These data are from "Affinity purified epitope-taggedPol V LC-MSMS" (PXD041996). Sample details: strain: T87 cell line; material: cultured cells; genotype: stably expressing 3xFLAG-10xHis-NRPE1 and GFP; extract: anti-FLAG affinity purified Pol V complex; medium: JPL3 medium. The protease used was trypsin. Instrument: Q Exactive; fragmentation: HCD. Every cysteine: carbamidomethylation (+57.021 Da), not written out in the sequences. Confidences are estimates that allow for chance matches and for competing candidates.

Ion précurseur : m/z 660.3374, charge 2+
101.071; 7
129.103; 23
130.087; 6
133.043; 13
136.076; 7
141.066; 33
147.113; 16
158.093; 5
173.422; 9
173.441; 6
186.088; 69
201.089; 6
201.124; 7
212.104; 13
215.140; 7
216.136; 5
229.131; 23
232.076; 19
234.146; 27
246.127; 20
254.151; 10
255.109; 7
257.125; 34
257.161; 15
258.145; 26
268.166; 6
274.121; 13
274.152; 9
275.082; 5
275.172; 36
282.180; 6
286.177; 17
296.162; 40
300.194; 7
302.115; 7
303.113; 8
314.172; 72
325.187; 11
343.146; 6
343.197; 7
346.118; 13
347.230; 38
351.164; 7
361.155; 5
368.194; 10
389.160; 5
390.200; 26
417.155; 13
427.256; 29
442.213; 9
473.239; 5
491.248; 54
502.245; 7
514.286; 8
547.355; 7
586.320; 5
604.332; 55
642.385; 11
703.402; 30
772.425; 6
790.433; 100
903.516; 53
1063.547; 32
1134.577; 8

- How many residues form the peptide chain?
  The peptide is 13 residues long.

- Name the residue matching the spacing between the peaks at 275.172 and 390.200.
  For a gap of 115.028, the match is aspartate (D), with residue mass 115.027.

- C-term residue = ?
  K, lysine.

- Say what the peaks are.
  147.113 y1 +K; 275.172 y2 +Q; 390.200 y3 +D; 491.248 y4 +T; 604.332 y5 +L; 703.402 y6 +V; 790.433 y7 +S; 903.516 y8 +L; 1063.547 y9 +C; 1134.577 y10 +A; 186.088 b3 +GGA; 257.125 b4 +A; 417.155 b5 +C; 129.103 y1-H2O; 130.087 y1-NH3; 257.161 y2-H2O; 258.145 y2-NH3; 473.239 y4-H2O; 586.320 y5-H2O; 343.197 y6-H2O++; 772.425 y7-H2O; 158.093 a3; 229.131 a4; 389.160 a5; 201.124 int LS; 215.140 int LT; 232.076 int AC; 246.127 int CL-CO; 274.121 int CL; 282.180 int LSV-H2O; 300.194 int LSV; 303.113 int AAC; 343.146 int CLS-H2O; 361.155 int CLS; 101.071 imm. Q; 133.043 imm. C(cam)

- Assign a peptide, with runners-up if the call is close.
  1. GGAACLSVLTDQK (prob. 0.99)